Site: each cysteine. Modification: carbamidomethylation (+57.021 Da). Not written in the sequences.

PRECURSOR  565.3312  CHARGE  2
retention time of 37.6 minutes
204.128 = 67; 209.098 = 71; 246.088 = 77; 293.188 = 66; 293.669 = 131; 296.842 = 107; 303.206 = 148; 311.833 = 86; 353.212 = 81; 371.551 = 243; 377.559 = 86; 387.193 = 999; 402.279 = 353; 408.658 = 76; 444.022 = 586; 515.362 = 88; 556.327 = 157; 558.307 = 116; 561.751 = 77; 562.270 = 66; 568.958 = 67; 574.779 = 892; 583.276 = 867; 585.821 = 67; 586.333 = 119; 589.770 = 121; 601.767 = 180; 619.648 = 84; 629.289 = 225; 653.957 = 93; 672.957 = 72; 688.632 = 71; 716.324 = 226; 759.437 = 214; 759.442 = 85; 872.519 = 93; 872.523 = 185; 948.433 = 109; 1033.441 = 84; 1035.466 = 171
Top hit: EKIDEIVKR
Confidence in the match: probable
Next best: none
Chemical formula: C49H88N14O16; Intensity explained: 13%; Bonds covered: 4 of 8; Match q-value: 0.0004; Organism: Cuniculiplasma divulgatum; Precursor neutral mass: 1128.648 Da; Order not shown by the fragments: E1-K2, D4-E5, V7-R9
Annotated peaks: 353.212 (b3-H2O), 402.279 (y3), 515.362 (y4), 556.327 (p-H2O²⁺), 759.437 (y6), 872.519 (y7)

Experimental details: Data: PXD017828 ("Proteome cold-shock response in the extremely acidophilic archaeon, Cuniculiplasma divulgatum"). This one is from Cuniculiplasma divulgatum. Protein digestion was performed with trypsin.